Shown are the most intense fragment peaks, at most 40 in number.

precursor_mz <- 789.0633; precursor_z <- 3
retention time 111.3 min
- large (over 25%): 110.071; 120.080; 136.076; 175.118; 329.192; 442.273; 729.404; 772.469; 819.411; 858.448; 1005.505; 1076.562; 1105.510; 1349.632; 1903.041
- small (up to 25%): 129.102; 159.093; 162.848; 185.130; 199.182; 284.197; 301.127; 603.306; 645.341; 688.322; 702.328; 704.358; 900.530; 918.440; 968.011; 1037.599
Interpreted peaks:
  120.080 immonium F
  175.118 y1
  329.192 y3
  442.273 y4
  729.404 y6
  858.448 y7
  1005.505 y8
  1076.562 y9
  1105.510 b10
Putative peptide: LPFSTVSEEDLAAFEC(+71.04)IIPGR [40%]

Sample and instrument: The material is from Rattus norvegicus. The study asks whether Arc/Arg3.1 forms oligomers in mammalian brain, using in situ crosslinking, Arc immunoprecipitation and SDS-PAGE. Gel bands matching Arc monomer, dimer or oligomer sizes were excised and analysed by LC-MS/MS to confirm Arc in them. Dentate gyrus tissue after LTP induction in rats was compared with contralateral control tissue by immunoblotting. Protein cleavage by trypsin. Measured on Orbitrap Exploris 480 (HCD).